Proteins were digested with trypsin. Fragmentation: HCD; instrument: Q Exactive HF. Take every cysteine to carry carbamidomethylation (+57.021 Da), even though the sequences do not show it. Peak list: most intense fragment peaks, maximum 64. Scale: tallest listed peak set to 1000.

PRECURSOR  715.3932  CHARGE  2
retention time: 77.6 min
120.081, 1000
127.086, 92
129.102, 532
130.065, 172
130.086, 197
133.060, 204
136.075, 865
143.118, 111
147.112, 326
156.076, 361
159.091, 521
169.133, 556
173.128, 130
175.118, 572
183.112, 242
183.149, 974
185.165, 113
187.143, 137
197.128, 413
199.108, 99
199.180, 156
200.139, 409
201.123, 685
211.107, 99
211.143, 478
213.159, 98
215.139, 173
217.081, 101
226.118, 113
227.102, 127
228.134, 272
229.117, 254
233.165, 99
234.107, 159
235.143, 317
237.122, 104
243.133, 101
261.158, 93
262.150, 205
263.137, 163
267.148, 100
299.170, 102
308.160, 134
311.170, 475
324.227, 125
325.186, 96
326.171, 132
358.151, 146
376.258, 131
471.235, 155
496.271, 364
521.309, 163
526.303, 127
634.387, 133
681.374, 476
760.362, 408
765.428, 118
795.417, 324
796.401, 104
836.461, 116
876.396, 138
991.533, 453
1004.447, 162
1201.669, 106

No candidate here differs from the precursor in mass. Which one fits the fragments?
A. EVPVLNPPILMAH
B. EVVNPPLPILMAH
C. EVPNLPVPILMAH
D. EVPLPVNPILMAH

D, i.e. EVPLPVNPILMAH.

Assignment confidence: 99%
Explained peaks: 156.076 y1 | 201.123 a2 | 211.107 b2-18 | 229.117 b2 | 308.160 b3-18 | 311.170 internal PVN | 324.227 internal PIL | 325.186 internal NPI | 326.171 b3 | 358.151 y3 | 471.235 y4 | 496.271 y9^2+ | 521.309 internal PLPVN | 526.303 internal PILMA | 634.387 internal PVNPIL | 681.374 y6 | 795.417 y7 | 991.533 y9 | 1201.669 y11